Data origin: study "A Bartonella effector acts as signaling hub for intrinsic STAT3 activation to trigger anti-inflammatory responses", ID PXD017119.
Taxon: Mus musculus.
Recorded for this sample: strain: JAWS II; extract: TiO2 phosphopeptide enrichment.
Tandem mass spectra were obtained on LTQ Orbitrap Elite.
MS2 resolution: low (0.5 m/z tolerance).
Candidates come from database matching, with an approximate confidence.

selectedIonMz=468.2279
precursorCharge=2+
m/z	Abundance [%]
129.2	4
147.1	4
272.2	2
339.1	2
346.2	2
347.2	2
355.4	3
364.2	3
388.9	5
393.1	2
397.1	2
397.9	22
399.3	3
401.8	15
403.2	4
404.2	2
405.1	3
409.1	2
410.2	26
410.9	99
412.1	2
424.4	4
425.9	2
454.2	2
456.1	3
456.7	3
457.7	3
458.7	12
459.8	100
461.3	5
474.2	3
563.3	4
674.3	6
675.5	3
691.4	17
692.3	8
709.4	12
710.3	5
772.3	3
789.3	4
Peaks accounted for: {"147.1": "y(1)", "129.2": "y(1)-18", "772.3": "b(7)-17"}
Best hit: QM(ox)ALEAEK (prob. 45%) / another sequence or form (prob. 55%)
Measured neutral mass: 934.441 Da